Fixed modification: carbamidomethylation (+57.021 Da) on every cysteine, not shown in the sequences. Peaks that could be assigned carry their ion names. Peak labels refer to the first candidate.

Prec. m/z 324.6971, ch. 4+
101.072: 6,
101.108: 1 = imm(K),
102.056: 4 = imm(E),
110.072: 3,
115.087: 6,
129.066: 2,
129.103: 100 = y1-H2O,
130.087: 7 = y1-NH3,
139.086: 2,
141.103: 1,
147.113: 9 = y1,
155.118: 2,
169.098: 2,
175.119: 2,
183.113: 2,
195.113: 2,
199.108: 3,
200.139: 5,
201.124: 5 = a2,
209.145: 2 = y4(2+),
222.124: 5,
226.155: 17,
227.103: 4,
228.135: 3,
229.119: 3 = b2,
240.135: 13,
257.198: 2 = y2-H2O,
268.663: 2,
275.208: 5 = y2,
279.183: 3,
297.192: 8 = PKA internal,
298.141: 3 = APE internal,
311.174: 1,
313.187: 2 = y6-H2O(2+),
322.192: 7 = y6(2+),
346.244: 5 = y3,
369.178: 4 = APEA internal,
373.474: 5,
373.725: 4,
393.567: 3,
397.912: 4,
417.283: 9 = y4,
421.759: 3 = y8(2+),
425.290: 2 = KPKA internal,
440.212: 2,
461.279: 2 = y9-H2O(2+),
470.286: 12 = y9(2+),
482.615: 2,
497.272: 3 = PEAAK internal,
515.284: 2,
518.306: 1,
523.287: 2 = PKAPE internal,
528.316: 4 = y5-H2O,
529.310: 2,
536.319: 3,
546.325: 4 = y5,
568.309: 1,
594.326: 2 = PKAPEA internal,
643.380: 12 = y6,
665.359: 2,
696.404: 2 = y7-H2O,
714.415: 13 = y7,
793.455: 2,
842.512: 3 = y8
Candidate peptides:
  VEKPKAPEAAKK 99%
Modified residues: none; Matched intensity: 67%; Cleavages seen: 10 of 11; Protein match: Large ribosomal subunit protein bL27m (mrp7, Q1K730); Location: 410-421; Species: Neurospora crassa; Precursor neutral mass: 1294.759 Da; Order taken from the database: V1-E2

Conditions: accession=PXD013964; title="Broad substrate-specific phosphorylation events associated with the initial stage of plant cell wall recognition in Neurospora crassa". Source organism: Neurospora crassa. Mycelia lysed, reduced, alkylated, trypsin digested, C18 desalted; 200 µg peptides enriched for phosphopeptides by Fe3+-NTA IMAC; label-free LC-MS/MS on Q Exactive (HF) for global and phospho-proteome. Sample conditions: strain: FGSC 2489; genotype: wild type; medium: Vogel's salts, pre-grown on 2% sucrose; treatment: D-galacturonic acid + L-rhamnose; dose: 1 mM each; time: 2 minute. For digestion, trypsin was used.